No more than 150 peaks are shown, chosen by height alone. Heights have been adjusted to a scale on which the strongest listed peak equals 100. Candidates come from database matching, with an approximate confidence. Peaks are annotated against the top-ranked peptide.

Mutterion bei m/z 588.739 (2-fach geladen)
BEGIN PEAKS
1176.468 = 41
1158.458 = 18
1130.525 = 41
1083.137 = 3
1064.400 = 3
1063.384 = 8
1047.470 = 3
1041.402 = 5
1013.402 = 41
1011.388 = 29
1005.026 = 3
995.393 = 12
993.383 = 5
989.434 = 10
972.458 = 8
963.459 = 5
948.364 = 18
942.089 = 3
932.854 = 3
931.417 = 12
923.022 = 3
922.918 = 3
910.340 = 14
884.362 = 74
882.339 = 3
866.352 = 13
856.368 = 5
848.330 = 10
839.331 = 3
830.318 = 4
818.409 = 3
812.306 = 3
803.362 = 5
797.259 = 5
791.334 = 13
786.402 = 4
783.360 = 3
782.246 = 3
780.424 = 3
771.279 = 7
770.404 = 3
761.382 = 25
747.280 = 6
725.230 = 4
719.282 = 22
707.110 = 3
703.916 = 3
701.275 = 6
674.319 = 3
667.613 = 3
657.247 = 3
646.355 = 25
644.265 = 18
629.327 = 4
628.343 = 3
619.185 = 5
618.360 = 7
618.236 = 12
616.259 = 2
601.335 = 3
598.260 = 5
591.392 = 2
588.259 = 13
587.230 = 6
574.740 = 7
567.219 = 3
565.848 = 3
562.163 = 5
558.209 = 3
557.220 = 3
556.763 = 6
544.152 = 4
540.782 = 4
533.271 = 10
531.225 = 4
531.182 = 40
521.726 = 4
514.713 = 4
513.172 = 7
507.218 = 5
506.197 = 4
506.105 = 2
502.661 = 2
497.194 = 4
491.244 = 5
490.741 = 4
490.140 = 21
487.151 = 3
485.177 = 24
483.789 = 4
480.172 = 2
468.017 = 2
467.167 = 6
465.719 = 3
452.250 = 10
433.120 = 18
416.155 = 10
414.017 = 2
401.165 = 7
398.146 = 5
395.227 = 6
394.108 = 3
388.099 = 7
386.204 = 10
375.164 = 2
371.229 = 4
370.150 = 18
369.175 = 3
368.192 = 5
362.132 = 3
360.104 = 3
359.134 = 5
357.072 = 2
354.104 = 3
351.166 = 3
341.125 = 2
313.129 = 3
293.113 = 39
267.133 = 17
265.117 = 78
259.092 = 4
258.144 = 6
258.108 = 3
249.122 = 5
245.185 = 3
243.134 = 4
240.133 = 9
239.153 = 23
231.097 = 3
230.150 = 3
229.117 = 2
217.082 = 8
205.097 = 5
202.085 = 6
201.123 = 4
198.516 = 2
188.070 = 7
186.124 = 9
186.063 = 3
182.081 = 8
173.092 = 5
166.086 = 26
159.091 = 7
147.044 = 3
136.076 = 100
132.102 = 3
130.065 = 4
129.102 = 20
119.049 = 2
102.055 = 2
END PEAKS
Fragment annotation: 102.055 is imm(E), 136.076 is imm(Y), 166.086 is y1, 249.122 is y2-H2O, 265.117 is a2, 267.133 is y2, 293.113 is b2, 395.227 is y3, 433.120 is internal-CPEC, 452.250 is y4, 497.194 is b9-H2O 2+, 506.197 is b9 2+, 725.230 is b6, 782.246 is b7, 866.352 is y8-H2O, 884.362 is y8, 910.340 is b8, 993.383 is b9-H2O, 995.393 is y9-H2O, 1011.388 is b9, 1013.402 is y9, 1176.468 is p
Potential peptides:
1. YECPECGKTF	99%
PTMs: none; Chemical formula: C51H73N11O17S2; Explained intensity: 39%; Cleavages seen: 6 of 9; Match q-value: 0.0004; Stretches of unproven order: C3-C6

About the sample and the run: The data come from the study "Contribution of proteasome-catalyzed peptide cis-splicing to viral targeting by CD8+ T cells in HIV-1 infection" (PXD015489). The sample was obtained from Homo sapiens. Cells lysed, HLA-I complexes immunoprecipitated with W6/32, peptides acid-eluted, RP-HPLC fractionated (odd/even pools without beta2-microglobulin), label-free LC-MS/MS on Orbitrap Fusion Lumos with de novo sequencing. Conditions of this sample: strain: C8166; material: T cell line cells; treatment: HIV-1 IIIB infection; extract: HLA class I-bound peptides (W6/32 immunoprecipitation). Undigested sample; no protease applied. The mass spectrometer was Orbitrap Fusion Lumos.